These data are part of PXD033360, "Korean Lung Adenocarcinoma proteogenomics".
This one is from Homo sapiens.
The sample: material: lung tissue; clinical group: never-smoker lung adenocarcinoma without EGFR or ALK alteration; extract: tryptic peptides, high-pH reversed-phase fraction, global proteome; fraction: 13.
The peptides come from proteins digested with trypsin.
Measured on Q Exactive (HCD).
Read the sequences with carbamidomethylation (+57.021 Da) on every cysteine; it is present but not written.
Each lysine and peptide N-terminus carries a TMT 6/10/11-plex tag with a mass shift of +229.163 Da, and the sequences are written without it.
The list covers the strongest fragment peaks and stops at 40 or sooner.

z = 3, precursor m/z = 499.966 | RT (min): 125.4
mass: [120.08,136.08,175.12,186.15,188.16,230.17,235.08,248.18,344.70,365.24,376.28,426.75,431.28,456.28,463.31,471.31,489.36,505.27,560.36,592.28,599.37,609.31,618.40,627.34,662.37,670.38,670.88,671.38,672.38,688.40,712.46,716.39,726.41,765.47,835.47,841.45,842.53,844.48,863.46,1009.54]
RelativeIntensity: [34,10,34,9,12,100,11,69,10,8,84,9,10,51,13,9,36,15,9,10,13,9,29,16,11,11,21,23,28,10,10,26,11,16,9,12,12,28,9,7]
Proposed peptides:
#1 SRPYFELK (very high, 98%)
Mods: only the fixed ones
Calculated monoisotopic mass: 1496.8757 Da
Backbone bonds with an ion: 4 of 7
Organism: Homo sapiens
Fragment annotation:
120.08	Imm-F
136.08	Imm-Y
230.17	cleaved tag
376.28	y1
456.28	b2-NH3
489.36	y2
505.27	b6++
618.40	y3
716.39	b4-NH3
765.47	y4
863.46	b5-NH3
1009.54	b6